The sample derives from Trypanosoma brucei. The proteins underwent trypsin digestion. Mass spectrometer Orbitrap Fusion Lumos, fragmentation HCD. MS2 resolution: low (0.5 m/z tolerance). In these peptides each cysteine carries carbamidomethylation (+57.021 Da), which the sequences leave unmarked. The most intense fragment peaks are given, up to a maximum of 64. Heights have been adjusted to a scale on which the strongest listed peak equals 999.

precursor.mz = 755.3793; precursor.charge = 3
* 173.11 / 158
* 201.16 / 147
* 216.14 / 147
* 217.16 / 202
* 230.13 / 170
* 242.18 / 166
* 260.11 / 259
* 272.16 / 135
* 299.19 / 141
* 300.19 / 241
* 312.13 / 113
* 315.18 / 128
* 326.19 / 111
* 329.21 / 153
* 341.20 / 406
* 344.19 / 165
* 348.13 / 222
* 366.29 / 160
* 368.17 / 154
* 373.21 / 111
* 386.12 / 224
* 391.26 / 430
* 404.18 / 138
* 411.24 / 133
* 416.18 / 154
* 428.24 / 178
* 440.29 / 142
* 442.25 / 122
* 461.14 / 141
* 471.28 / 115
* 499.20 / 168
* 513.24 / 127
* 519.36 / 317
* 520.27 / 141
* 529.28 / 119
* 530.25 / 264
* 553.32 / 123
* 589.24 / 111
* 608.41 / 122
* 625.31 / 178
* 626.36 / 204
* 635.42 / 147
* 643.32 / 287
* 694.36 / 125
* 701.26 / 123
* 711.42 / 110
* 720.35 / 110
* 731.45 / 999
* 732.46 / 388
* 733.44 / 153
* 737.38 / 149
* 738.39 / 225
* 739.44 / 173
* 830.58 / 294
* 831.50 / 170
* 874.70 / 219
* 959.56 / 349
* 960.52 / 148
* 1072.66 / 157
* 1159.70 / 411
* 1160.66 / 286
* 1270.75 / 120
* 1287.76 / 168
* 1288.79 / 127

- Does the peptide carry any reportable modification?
  Yes (oxidation on M9).

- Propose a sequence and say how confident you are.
  SGDGSIAEM[Oxidation]LQSLEVPDKPFK, almost certain

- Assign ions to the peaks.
  391.26 → y3
519.36 → y4
731.45 → y6
366.29 → y6 2+
830.58 → y7
959.56 → y8
1072.66 → y9
1159.70 → y10
1287.76 → y11
701.26 → y12 2+
874.70 → y15 2+
260.11 → b3
404.18 → b5
553.32 → b11 2+
373.21 → y3-H2O
242.18 → b3-H2O
299.19 → b4-H2O
386.12 → b5-H2O
499.20 → b6-H2O
520.27 → y4 isotope
732.46 → y6 isotope
831.50 → y7 isotope
960.52 → y8 isotope
1160.66 → y10 isotope
1288.79 → y11 isotope

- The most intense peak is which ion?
  The ion at m/z 731.45 is y6, corresponding to the last 6 residues (PDKPFK), charge 1+.